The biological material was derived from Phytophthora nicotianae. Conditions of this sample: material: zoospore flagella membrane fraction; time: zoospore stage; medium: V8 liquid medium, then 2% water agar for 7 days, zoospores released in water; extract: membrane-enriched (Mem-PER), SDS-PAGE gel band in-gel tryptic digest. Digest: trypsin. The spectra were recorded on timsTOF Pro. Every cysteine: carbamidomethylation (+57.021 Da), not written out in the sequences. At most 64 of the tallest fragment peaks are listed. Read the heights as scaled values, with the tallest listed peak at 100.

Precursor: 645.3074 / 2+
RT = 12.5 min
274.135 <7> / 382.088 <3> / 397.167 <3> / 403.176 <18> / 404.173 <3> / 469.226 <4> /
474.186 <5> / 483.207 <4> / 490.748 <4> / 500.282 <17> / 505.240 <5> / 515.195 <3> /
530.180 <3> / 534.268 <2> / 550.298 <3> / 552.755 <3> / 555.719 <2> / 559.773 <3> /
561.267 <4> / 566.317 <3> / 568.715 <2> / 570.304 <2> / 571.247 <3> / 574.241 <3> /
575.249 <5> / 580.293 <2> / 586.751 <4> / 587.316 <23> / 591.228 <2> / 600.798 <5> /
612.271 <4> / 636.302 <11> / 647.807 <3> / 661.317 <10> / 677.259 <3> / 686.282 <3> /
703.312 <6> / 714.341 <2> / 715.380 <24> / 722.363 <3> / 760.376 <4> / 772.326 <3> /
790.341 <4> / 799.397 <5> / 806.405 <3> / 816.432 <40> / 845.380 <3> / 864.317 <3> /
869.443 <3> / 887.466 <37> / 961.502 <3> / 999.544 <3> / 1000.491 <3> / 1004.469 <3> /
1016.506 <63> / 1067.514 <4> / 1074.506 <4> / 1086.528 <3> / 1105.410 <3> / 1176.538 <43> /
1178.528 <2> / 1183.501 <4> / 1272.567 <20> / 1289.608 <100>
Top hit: ICEATQSPDLR (90%)
Mods: only the fixed ones; Monoisotopic mass: 1288.6082 Da; Precursor error: -6.1 ppm; Explained intensity: 49%; Backbone bonds with an ion: 7 of 10; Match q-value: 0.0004; Residues the ladder does not order: P8-R11
Fragment assignments:
274.135 <7> [unknown] / 382.088 <3> [unknown] / 397.167 <3> [unknown] / 403.176 <18> [unknown] / 404.173 <3> [unknown] / 469.226 <4> [unknown] /
474.186 <5> [unknown] / 483.207 <4> [unknown] / 490.748 <4> [unknown] / 500.282 <17> [y_4] / 505.240 <5> [unknown] / 515.195 <3> [unknown] /
530.180 <3> [unknown] / 534.268 <2> [unknown] / 550.298 <3> [unknown] / 552.755 <3> [unknown] / 555.719 <2> [unknown] / 559.773 <3> [unknown] /
561.267 <4> [unknown] / 566.317 <3> [unknown] / 568.715 <2> [unknown] / 570.304 <2> [unknown] / 571.247 <3> [unknown] / 574.241 <3> [unknown] /
575.249 <5> [b_5] / 580.293 <2> [unknown] / 586.751 <4> [unknown] / 587.316 <23> [y_5] / 591.228 <2> [unknown] / 600.798 <5> [unknown] /
612.271 <4> [unknown] / 636.302 <11> [prec-H2O++] / 647.807 <3> [unknown] / 661.317 <10> [unknown] / 677.259 <3> [unknown] / 686.282 <3> [b_6-NH3] /
703.312 <6> [b_6] / 714.341 <2> [unknown] / 715.380 <24> [y_6] / 722.363 <3> [unknown] / 760.376 <4> [unknown] / 772.326 <3> [b_7-H2O] /
790.341 <4> [b_7] / 799.397 <5> [y_7-NH3] / 806.405 <3> [unknown] / 816.432 <40> [y_7] / 845.380 <3> [unknown] / 864.317 <3> [unknown] /
869.443 <3> [y_8-H2O] / 887.466 <37> [y_8] / 961.502 <3> [unknown] / 999.544 <3> [unknown] / 1000.491 <3> [unknown] / 1004.469 <3> [unknown] /
1016.506 <63> [y_9] / 1067.514 <4> [unknown] / 1074.506 <4> [unknown] / 1086.528 <3> [unknown] / 1105.410 <3> [unknown] / 1176.538 <43> [y_10] /
1178.528 <2> [unknown] / 1183.501 <4> [unknown] / 1272.567 <20> [unknown] / 1289.608 <100> [unknown]